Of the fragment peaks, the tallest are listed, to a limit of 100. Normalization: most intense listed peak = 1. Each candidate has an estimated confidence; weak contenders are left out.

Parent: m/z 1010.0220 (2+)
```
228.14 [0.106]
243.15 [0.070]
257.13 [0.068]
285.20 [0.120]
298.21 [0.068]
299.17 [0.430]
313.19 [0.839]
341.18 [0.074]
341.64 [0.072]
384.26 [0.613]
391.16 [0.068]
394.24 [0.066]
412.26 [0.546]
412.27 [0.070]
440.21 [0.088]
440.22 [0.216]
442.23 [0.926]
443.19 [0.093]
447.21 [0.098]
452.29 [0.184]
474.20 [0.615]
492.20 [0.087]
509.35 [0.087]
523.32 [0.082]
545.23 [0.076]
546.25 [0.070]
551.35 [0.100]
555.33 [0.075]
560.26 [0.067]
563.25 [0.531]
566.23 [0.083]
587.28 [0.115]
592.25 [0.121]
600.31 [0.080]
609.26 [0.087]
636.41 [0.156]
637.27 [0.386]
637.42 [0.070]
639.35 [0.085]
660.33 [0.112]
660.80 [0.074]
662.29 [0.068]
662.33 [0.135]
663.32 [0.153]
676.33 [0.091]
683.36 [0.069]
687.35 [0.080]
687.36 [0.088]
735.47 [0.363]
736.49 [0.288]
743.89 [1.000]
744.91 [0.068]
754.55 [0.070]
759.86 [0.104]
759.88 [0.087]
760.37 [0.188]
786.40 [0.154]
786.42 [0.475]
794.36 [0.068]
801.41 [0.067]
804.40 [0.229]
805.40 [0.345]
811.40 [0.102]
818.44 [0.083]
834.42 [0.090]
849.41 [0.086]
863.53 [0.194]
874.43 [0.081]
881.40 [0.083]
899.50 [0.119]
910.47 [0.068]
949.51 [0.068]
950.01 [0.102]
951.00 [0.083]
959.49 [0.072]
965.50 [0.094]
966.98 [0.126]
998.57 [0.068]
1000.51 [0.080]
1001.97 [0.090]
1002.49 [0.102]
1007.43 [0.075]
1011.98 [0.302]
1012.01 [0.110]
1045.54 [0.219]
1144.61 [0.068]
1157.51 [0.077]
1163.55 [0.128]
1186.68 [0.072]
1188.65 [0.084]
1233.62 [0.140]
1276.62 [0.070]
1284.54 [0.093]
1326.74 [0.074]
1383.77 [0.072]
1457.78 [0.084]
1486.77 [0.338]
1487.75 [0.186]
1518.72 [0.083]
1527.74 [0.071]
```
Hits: not identified

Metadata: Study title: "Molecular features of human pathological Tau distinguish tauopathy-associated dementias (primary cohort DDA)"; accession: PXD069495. The material is from Homo sapiens. The sample: material: cerebral cortex; clinical group: Alzheimer disease; extract: sarkosyl-insoluble fraction. enzyme=trypsin. Instrument = timsTOF Pro.